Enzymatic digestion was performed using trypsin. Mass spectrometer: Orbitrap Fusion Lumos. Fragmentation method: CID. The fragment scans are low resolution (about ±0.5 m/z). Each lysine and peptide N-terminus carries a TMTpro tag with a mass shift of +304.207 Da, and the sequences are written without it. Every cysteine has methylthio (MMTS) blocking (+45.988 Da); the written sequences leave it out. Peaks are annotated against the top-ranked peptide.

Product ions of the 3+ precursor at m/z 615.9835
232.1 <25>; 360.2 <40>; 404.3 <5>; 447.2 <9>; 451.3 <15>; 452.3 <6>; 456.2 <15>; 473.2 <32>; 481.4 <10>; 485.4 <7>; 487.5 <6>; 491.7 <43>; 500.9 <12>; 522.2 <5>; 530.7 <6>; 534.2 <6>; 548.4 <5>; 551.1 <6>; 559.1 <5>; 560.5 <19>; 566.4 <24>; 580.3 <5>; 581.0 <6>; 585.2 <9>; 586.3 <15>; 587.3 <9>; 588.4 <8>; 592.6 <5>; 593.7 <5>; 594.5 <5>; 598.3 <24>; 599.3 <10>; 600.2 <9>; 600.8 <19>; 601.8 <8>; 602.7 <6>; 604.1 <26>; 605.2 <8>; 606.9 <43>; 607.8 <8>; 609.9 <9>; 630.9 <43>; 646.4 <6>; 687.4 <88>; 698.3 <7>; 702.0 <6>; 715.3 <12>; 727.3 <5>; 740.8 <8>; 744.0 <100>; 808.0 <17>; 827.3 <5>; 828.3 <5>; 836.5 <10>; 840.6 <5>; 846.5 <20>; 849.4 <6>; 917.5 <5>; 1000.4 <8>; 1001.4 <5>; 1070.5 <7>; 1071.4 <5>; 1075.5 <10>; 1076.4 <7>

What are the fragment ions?
232.1 -> y2, 360.2 -> y3, 456.2 -> y4-17, 473.2 -> y4, 491.7 -> b7-18^2, 500.9 -> b7^2 or y9-18^2, 560.5 -> y10^2, 566.4 -> b8^2, 586.3 -> y5, 604.1 -> y11^2, 609.9 -> precursor-18^3, 630.9 -> b9^2, 687.4 -> b10^2, 715.3 -> y6, 727.3 -> b4, 744.0 -> b11^2, 808.0 -> b12^2, 836.5 -> b13^2, 846.5 -> y7, 917.5 -> y8

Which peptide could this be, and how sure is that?
YDGSTTAMEILQGR
Chance of being right: 99%

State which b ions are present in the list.
b4, b8, b9, b10, b11, b12 and b13.

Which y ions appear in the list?
y2, y3, y4, y5, y6, y7, y8, y10 and y11.